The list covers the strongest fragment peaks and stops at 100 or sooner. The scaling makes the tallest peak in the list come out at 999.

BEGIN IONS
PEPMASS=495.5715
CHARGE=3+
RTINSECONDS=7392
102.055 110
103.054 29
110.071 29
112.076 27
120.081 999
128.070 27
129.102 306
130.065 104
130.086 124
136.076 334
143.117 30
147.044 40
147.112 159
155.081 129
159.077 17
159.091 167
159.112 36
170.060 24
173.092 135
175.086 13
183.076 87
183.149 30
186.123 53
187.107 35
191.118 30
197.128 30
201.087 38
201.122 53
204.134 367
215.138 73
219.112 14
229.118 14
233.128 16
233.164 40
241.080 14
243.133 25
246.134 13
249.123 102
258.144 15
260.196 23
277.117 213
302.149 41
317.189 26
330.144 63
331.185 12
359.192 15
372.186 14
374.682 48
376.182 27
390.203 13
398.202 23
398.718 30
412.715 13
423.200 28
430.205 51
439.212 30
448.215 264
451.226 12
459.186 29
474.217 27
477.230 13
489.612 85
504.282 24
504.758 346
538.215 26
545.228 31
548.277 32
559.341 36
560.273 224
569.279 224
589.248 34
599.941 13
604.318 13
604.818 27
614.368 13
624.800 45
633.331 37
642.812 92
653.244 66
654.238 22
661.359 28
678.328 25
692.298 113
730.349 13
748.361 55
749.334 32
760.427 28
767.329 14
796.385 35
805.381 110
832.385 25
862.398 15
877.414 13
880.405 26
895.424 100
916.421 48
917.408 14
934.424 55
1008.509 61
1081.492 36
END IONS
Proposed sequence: EAFQ[+0.9840]LFDRTGDGK (confidence 99%)
Intensity explained: 65%; Cleavages seen: 11 of 12; Protein match: Myosin light polypeptide 6 (MYL6, P60660); Protein positions: 14-26; Protein's organism: Homo sapiens; Precursor neutral mass: 1483.693 Da
Peak assignments: 147.112 y1, 204.134 y2, 376.182 y4, 477.230 y5, 633.331 y6, 748.361 y7, 374.682 y7(2+), 895.424 y8, 448.215 y8(2+), 1008.509 y9, 504.758 y9(2+), 569.279 y10(2+), 642.812 y11(2+), 678.328 y12(2+), 201.087 b2, 129.102 y1-H2O, 130.086 y1-NH3, 186.123 y2-H2O, 187.107 y2-NH3, 730.349 y7-H2O, 877.414 y8-H2O, 439.212 y8-H2O(2+), 560.273 y10-H2O(2+), 183.076 b2-H2O, 330.144 b3-H2O, 459.186 b4-H2O, 102.055 a1, 173.092 a2, 159.077 internal TG, 191.118 internal AF-CO, 215.138 internal Q[+0.9840]L-CO, 219.112 internal AF, 243.133 internal Q[+0.9840]L, 249.123 internal FQ[+0.9840]-CO, 277.117 internal FQ[+0.9840], 390.203 internal FQ[+0.9840]L, 430.205 internal DRTG, 120.081 immonium F

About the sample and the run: In terms of species, the sample is from Homo sapiens. Recorded for this sample: material: colorectal tissue, microdissected cells (FFPE); clinical group: normal mucosa. The digestion used trypsin. Fragmentation by HCD.